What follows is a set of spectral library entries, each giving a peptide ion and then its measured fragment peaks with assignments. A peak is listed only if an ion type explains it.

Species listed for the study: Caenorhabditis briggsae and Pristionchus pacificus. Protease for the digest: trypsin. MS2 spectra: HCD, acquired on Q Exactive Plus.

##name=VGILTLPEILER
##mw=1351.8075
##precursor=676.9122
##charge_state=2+
mz | Int. | assignment
129.1026 | 2.7 | a2
157.0975 | 4.3 | b2
171.1138 | 2.5 | internal GI
175.1196 | 8.1 | y1
183.1496 | 5.1 | internal LP-CO
187.1441 | 2.4 | internal LT-CO
197.1290 | 2.9 | internal LT-H2O
199.1809 | 3.8 | internal IL-CO
211.1447 | 2.7 | internal LP
215.1394 | 4.2 | internal LT
227.1755 | 2.4 | internal IL
242.1870 | 3.0 | a3
270.1814 | 35.4 | b3
284.1978 | 4.6 | internal GIL
310.2112 | 4.7 | internal ILT-H2O
328.2235 | 1.8 | internal ILT
355.2700 | 10.7 | a4
378.7163 | 4.1 | y6(2+)
383.2654 | 5.3 | b4
385.2462 | 3.3 | internal GILT
417.2471 | 2.6 | y3
435.2572 | 1.9 | y7(2+)
456.3195 | 3.3 | a5
466.3027 | 14.5 | b5-H2O
484.3138 | 6.3 | b5
530.3289 | 3.7 | y4
533.3179 | 1.8 | y9-H2O(2+)
569.4047 | 3.1 | a6
579.3886 | 6.1 | b6-H2O
597.4011 | 3.5 | b6
667.9046 | 3.3 | precursor-H2O(2+)
668.4056 | 4.5 | precursor-H2O(2+) 13C
756.4254 | 100.0 | y6
869.5086 | 26.4 | y7
970.5571 | 50.8 | y8
1083.6416 | 24.3 | y9
1253.7362 | 2.0 | y11
Probability: 0.99